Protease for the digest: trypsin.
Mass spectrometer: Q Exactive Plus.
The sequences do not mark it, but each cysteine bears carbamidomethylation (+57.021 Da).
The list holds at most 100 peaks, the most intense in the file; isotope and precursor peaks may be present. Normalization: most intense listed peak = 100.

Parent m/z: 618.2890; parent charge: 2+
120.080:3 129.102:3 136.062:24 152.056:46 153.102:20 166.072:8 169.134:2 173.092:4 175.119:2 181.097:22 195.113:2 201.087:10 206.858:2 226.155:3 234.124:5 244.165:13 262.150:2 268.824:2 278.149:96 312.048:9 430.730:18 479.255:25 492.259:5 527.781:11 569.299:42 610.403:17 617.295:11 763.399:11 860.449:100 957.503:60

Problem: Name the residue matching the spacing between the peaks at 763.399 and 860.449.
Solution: Spacing 97.050 -> proline (P), residue mass 97.053.

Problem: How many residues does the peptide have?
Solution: Length: 11 residues.

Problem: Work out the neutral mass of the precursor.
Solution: The value is 1234.563 Da, the product of (m/z − 1.00728) and 2.

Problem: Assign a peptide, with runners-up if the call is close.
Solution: T[Phospho]PPPPSSTFPK
ID confidence: secure, 99%

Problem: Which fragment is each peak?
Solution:
244.165,y2
763.399,y7
860.449,y8
430.730,y8(2+)
957.503,y9
479.255,y9(2+)
527.781,y10(2+)
129.102,y1-H2O
226.155,y2-H2O
181.097,b2-H3PO4
278.149,b3-H3PO4
569.299,prec-H3PO4(2+)
195.113,int PP
617.295,int PPSSTF
120.080,immonium F